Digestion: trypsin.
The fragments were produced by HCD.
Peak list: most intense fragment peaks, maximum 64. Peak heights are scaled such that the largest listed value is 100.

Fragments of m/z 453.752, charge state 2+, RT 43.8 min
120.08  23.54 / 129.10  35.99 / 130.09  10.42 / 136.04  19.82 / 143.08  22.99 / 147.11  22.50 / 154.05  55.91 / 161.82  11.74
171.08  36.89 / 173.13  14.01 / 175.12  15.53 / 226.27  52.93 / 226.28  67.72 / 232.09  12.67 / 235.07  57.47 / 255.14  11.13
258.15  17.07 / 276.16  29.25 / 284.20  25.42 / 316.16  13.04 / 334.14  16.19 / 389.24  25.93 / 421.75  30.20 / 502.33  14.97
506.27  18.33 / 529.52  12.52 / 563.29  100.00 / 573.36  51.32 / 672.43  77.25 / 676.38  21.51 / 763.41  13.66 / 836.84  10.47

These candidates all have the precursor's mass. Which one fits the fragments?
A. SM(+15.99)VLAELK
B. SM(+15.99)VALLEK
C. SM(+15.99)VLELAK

B, namely SM(+15.99)VALLEK. Matched b and y ions by option: 6 for A, 8 for B and 5 for C.

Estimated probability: 99%
Explained peaks:
y1-H2O: 129.10
y1-NH3: 130.09
y1: 147.11
b2-CH4SO: 171.08
b2: 235.07
y2-H2O: 258.15
y2: 276.16
internal VAL: 284.20
b3: 334.14
y3: 389.24
precursor-CH4SO²⁺: 421.75
y4: 502.33
y5: 573.36
y6: 672.43